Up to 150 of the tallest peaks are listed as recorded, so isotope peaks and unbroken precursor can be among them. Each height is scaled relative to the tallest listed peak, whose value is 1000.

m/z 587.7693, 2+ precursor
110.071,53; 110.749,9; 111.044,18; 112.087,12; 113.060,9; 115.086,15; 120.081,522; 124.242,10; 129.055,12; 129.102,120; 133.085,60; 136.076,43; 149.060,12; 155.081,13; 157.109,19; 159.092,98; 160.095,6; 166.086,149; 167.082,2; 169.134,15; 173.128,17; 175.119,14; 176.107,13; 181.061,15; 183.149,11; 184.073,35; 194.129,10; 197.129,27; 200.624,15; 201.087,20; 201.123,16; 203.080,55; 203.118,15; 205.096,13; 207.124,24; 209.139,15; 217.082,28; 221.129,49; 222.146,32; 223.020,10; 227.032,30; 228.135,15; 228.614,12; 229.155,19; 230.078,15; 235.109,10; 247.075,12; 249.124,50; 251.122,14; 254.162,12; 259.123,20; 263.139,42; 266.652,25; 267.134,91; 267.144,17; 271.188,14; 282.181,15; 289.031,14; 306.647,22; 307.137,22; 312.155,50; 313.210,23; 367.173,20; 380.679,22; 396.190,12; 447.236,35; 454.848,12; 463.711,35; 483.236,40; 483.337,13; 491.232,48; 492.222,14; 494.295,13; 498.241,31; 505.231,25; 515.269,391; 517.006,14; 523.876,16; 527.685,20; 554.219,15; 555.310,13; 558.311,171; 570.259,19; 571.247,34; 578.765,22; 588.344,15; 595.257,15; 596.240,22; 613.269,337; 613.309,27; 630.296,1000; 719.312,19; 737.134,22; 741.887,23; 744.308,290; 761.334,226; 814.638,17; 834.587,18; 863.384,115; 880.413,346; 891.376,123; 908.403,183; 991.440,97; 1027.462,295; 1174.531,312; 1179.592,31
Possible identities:
1. RRSDDMFTF (0.99)
Modified residues: none
Formula: C50H75N15O16S
Theoretical neutral mass: 1173.5237 Da
Explained intensity: 64%
Bonds covered: 6 of 8
Source protein: E3 SUMO-protein ligase RanBP2 (RANBP2, P49792)
Location: 1126-1134
Protein's organism: Homo sapiens
Neutral mass: 1173.524 Da
Residues the ladder does not order: S3-D4
Ion assignments:
112.09: imm R-NH3
120.08: imm F
166.09: y1
247.08: DM internal
249.12: y2-H2O
267.13: y2
306.65: b5-H2O++
307.14: b5-NH3++
313.21: b2
396.19: y3-H2O
498.24: b4-NH3
505.23: b8++
515.27: b4
578.77: parent-H2O++
613.27: b5-NH3
630.30: b5
744.31: b6-NH3
761.33: b6
880.41: a7
891.38: b7-NH3
908.40: b7
991.44: b8-H2O
1174.53: parent

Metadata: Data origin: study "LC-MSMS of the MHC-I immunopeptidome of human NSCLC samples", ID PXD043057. Species of origin: Homo sapiens. Recorded for this sample: material: lung tumor tissue; clinical group: non-small cell lung carcinoma; extract: MHC class I immunoprecipitation (W6/32), eluted peptides. The peptides were analyzed without enzymatic digestion. For these measurements the instrument was orbitrap.